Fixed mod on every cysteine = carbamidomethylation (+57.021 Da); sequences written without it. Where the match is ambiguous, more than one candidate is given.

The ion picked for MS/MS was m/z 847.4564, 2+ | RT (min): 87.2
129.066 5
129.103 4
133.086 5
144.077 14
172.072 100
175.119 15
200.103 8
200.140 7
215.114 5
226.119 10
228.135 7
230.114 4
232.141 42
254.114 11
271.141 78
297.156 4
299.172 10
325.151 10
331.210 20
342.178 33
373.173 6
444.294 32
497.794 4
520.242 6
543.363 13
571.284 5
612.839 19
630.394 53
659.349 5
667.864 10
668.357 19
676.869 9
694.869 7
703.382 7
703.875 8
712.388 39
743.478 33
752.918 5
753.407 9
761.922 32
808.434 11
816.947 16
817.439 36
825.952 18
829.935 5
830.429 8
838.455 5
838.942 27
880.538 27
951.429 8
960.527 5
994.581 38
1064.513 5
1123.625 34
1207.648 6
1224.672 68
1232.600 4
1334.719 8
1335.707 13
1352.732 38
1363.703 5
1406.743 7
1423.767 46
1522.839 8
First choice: [Carbamyl]-QVAQTENHLSVLVGR (confidence 85%)
Mods: carbamylation on the N-terminus; Error: +4.4 ppm; Bond coverage: 14 of 14; Species: Candidatus Nitrospira; Stretches of unproven order: none
Ion assignments: 144.077 = a_1 | 172.072 = b_1 | 175.119 = y_1 | 200.103 = int. AQ | 215.114 = y_2-NH3 | 230.114 = int. QT | 232.141 = y_2 | 254.114 = b_2-NH3 | 271.141 = b_2 | 299.172 = int. VAQ | 325.151 = b_3-NH3 | 331.210 = y_3 | 342.178 = b_3 | 444.294 = y_4 | 497.794 = y_9(2+) | 543.363 = y_5 | 571.284 = b_5 | 612.839 = y_11(2+) | 630.394 = y_6 | 667.864 = y_12-H2O(2+) | 668.357 = y_12-NH3(2+) | 676.869 = y_12(2+) | 703.382 = y_13-H2O(2+) | 703.875 = y_13-NH3(2+) | 712.388 = y_13(2+) | 743.478 = y_7 | 752.918 = y_14-H2O(2+) | 753.407 = y_14-NH3(2+) | 761.922 = y_14(2+) | 838.455 = parent-H2O(2+) | 838.942 = parent-NH3(2+) | 880.538 = y_8 | 951.429 = b_8 | 994.581 = y_9 | 1064.513 = b_9 | 1123.625 = y_10 | 1207.648 = y_11-NH3 | 1224.672 = y_11 | 1232.600 = b_11-H2O | 1334.719 = y_12-H2O | 1335.707 = y_12-NH3 | 1352.732 = y_12 | 1363.703 = b_12 | 1406.743 = y_13-NH3 | 1423.767 = y_13 | 1522.839 = y_14

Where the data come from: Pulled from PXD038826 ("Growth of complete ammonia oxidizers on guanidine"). The sample was obtained from Candidatus Nitrospira inopinata. Proteins were digested with trypsin. The instrument in this experiment was Q Exactive HF; ions were fragmented by HCD.